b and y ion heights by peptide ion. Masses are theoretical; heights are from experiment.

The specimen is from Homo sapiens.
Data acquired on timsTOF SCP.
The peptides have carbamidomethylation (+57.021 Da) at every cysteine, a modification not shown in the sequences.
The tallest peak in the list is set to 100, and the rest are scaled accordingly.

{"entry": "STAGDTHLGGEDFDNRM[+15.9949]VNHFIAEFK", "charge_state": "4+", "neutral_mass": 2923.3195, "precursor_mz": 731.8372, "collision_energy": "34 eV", "peakList": [[294.181, 34, "y2"], [392.185, 100, "b8(2+)"], [423.224, 45, "y3"], [494.261, 37, "y4"], [607.345, 46, "y5"], [670.279, 60, "b7"], [754.413, 16, "y6"], [761.385, 63, "y12(2+)"], [783.363, 50, "b8"], [891.472, 38, "y7"], [949.946, 42, "y15(2+)"], [1017.435, 50, "b19(2+)"], [1085.964, 58, "b20(2+)"], [1316.080, 6, "b24(2+)"], [1403.571, 35, "b14"]]}

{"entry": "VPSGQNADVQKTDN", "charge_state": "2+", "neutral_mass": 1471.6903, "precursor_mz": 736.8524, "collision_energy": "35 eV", "peakList": [[284.160, 65, "b3"], [341.182, 96, "b4"], [349.135, 44, "y3"], [469.241, 36, "b5"], [477.230, 52, "y4"], [583.283, 58, "b6"], [605.289, 72, "y5"], [654.321, 77, "b7"], [704.357, 31, "y6"], [769.348, 32, "b8"], [819.384, 100, "y7"], [868.416, 41, "b9"], [890.421, 31, "y8"], [996.474, 22, "b10"], [1004.464, 13, "y9"], [1124.569, 38, "b11"], [1276.576, 24, "y12"]]}

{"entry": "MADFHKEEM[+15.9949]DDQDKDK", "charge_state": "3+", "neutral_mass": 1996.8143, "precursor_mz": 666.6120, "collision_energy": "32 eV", "peakList": [[317.164, 100, "y5(2+)"], [318.112, 62, "b3"], [365.671, 64, "b6(2+)"], [390.235, 68, "y3"], [430.192, 27, "b7(2+)"], [465.180, 66, "b4"], [505.262, 55, "y4"], [683.258, 65, "b11(2+)"], [698.798, 79, "y11(2+)"], [767.328, 51, "y12(2+)"], [804.801, 86, "b13(2+)"], [840.862, 55, "y13(2+)"], [863.374, 21, "y7"], [898.376, 61, "y14(2+)"], [933.894, 89, "y15(2+)"]]}

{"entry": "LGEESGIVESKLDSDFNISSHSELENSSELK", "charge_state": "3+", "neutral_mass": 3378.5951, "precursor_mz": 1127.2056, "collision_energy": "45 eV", "peakList": [[260.197, 100, "y2"], [429.198, 15, "b4"], [476.271, 25, "y4"], [686.336, 55, "b7"], [780.381, 73, "y14(2+)"], [785.404, 68, "b8"], [919.473, 57, "y8"], [968.450, 73, "y17(2+)"], [1048.516, 45, "y9"], [1129.573, 76, "b11"], [1233.585, 78, "y22(2+)"]]}

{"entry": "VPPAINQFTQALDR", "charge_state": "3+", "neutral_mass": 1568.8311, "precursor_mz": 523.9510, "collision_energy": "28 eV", "peakList": [[290.146, 28, "y2"], [352.190, 84, "y6(2+)"], [365.218, 61, "b4"], [403.230, 64, "y3"], [474.267, 57, "y4"], [478.302, 64, "b5"], [592.345, 37, "b6"], [602.326, 28, "y5"], [603.317, 14, "y10(2+)"], [687.362, 38, "y12(2+)"], [703.373, 39, "y6"], [720.404, 100, "b7"], [735.889, 66, "y13(2+)"], [850.442, 27, "y7"], [867.472, 57, "b8"], [978.500, 49, "y8"], [1092.543, 36, "y9"]]}

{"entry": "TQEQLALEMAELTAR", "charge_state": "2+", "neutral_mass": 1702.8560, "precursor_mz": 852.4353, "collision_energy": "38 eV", "peakList": [[347.204, 72, "y3"], [487.215, 76, "b4"], [600.299, 65, "b5"], [784.420, 67, "b7"], [791.408, 80, "y7"], [913.463, 58, "b8"], [920.451, 100, "y8"], [1033.535, 56, "y9"]]}